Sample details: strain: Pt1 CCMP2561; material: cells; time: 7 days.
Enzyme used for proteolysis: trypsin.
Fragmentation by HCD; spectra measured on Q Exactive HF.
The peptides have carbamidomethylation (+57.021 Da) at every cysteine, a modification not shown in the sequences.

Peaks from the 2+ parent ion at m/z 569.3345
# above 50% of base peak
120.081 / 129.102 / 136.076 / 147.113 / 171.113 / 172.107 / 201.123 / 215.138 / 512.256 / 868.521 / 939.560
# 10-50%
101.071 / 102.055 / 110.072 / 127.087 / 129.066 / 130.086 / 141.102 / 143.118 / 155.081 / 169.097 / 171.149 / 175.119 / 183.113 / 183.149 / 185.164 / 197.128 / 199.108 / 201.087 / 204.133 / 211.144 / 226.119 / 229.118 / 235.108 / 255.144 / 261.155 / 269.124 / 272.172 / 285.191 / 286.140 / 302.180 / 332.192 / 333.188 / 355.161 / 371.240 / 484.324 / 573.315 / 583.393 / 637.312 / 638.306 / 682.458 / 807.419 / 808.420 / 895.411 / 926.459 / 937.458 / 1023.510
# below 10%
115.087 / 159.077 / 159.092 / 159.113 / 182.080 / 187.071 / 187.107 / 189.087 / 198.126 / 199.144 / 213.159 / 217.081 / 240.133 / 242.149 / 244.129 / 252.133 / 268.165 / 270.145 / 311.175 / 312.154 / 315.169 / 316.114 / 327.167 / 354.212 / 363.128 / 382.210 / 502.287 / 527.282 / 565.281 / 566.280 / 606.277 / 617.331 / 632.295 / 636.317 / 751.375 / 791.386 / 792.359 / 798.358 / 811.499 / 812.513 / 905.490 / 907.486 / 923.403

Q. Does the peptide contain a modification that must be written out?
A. Modifications to report: none.

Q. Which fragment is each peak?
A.
y8+	868.52
y9+	939.56
a2+	171.11
y1+	175.12
y5+	583.39
b2+	199.11
y2+	272.17
Imm-E	102.06
y6+	682.46
internal PAG	226.12
y2-NH3+	255.14
y4+	484.32
internal PAGE	355.16
internal GEV	286.14
y3+	371.24
y7+	811.50
b4+	327.17
b3-H2O+	252.13
a3+	242.15
y3-NH3+	354.21
b3+	270.15

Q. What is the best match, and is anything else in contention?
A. TPAGEVVIVPR (99%)

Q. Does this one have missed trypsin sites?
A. None were missed.

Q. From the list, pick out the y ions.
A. y1, y2, y3, y4, y5, y6, y7, y8 and y9.